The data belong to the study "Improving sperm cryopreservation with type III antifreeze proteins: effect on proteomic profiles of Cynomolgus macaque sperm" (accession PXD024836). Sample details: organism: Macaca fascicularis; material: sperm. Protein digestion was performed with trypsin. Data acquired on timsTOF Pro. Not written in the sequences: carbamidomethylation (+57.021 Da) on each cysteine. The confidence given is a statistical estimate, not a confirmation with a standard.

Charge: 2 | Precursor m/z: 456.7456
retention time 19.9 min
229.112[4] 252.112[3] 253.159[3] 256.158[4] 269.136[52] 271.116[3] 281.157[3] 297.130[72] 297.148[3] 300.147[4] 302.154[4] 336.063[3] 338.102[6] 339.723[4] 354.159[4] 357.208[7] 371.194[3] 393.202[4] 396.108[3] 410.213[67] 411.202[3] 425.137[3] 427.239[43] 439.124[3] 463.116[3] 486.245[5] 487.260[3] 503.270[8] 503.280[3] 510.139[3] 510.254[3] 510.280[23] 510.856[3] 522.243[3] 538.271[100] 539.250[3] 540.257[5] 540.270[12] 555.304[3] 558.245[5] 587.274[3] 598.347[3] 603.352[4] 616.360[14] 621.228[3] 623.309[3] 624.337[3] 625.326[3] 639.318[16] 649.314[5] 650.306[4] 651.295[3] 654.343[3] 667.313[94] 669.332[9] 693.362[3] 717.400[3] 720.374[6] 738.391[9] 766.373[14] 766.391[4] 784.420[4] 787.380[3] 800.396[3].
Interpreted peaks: no ion series assigned
Best hit: unassigned
Measured neutral mass: 911.477 Da